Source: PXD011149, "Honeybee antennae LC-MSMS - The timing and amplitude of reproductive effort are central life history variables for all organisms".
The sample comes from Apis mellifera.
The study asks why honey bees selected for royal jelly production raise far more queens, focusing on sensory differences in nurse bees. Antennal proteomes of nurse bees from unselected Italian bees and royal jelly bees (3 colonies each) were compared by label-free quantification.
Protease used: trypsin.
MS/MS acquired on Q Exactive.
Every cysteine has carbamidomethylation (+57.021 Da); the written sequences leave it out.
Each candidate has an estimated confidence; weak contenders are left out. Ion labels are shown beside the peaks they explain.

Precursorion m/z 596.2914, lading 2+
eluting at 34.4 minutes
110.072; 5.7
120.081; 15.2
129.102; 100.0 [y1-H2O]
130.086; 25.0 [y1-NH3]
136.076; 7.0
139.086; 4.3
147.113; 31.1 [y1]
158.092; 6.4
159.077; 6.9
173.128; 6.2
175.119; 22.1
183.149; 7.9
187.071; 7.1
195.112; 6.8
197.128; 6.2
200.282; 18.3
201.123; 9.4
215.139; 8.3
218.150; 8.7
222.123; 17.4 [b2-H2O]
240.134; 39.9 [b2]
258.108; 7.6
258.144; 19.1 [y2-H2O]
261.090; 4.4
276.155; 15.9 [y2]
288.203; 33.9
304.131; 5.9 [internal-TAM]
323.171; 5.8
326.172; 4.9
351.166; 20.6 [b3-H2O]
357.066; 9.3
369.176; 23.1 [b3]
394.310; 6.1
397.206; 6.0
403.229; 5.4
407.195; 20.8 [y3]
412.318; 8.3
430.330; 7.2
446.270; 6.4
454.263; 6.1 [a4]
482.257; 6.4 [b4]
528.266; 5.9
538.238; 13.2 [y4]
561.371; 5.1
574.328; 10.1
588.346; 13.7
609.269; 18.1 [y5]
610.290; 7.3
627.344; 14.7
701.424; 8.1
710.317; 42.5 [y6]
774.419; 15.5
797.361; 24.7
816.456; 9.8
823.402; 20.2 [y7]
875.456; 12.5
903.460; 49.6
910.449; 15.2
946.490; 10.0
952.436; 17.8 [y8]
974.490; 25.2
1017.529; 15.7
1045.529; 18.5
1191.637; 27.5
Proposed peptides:
1) [Gln->pyro-Glu]-QKELTAMMEK - firm
Theoretical neutral mass: 1190.5675 Da; Explained intensity: 45%; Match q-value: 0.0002; Protein's organism: Apis mellifera; Stretches of unproven order: Q1-K2